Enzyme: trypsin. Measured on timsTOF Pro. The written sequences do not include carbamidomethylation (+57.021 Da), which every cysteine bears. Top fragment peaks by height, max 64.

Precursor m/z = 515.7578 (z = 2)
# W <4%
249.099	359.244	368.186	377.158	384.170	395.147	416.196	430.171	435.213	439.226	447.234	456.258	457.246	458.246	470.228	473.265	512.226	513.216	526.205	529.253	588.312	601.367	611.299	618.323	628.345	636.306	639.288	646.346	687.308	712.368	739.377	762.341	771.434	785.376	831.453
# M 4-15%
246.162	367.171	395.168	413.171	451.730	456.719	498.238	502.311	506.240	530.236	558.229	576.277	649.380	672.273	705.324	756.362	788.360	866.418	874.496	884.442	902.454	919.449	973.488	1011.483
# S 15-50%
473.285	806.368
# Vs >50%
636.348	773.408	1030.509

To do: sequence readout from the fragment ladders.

For the precursor at m/z 515.7578 in charge state 2+, the neutral mass is 1029.501 Da.

y fragments, read from the C-terminus, starting with one water and one proton (19.018):
y? 359.244: +340.226 = a gap (residues unknown)
y? 473.285: +114.041 = N
y? 636.348: +163.063 = Y
y? 773.408: +137.060 = H
y? 902.454: +129.046 = E
y? 973.488: +71.034 = A
End of the y ladder to MH+: 57.02 = G

b ladder (N-terminus first), start = proton (1.007):
b? 395.168: +394.161 = a gap (residues unknown)
b? 558.229: +163.061 = Y
b? 672.273: +114.044 = N
Delta (MH+ - H2O - last b): 340.22 = a gap (residues unknown)

Combined: GAEHYN[340.226 Da]. These steps give only the mass of each gap.

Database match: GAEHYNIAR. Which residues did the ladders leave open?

IAR accounts for the 340.226 gap (calc. 340.222).
The peptide's calculated mass is 1029.499 Da.

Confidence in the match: almost certain
Labelled peaks: 359.244 [y3], 367.171 [a4], 377.158 [b4-H2O], 395.168 [b4], 430.171 [int EHY], 451.730 [y7 2+], 456.258 [y4-NH3], 473.285 [y4], 530.236 [a5], 558.229 [b5], 636.348 [y5], 672.273 [b6], 773.408 [y6], 884.442 [y7-H2O], 902.454 [y7], 973.488 [y8], 1030.509 [precursor]